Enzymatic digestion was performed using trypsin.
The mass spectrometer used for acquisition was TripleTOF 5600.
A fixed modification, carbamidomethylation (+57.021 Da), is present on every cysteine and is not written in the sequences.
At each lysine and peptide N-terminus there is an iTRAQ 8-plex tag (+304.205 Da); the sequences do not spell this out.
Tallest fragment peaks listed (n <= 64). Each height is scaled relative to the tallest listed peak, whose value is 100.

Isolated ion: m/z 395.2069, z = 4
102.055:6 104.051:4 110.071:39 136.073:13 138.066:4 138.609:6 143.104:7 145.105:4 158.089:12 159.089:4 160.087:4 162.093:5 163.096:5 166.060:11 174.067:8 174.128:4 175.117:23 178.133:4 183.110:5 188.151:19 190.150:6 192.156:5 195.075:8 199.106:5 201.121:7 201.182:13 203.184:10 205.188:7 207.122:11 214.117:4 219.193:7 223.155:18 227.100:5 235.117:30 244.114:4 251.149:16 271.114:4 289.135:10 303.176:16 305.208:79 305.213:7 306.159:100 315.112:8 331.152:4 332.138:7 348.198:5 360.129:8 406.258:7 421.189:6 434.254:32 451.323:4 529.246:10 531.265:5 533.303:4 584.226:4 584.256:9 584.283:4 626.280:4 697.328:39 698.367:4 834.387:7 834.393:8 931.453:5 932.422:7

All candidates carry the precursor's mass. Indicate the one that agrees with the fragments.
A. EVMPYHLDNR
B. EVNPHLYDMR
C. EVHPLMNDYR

Option: B; peptide: EVNPHLYDMR. How many b and y ions does each candidate match? 3 for A, 8 for B and 2 for C.

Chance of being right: 99%
Ion assignments: 102.055 imm(E) | 104.051 imm(M) | 110.071 imm(H) | 136.073 imm(Y) | 175.117 y1 | 289.135 y2-NH3 | 305.213 intact tag | 306.159 y2 | 406.258 a1 | 421.189 y3 | 434.254 b1 | 584.256 y4 | 697.328 y5 | 834.393 y6 | 931.453 y7